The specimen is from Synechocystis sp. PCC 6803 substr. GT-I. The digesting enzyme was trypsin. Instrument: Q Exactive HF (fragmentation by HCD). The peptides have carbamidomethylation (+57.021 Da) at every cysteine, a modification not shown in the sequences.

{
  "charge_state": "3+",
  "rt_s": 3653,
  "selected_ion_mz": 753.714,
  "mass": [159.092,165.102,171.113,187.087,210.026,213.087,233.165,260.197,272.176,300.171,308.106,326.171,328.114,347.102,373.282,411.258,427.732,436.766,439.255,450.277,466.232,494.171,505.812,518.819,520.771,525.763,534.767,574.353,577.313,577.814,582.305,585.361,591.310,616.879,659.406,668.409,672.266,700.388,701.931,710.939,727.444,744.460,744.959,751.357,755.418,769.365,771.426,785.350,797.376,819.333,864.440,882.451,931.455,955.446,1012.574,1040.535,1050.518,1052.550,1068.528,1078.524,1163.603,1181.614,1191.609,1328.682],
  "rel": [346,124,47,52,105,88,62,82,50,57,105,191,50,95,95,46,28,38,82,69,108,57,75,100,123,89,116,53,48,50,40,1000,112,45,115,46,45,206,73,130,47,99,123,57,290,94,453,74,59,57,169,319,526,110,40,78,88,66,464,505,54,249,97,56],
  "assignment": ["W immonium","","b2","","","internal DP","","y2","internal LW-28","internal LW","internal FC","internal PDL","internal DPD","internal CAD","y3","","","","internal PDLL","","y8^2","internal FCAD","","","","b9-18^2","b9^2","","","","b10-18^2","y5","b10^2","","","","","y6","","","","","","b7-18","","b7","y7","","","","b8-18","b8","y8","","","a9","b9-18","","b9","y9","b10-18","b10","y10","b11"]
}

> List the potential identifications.
  LGTICHSLWLFCADPDLLK: 99%

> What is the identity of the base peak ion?
The ion observed at m/z 585.361 is y5. It represents the last 5 residues (PDLLK), charge 1+.

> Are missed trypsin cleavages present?
No, none.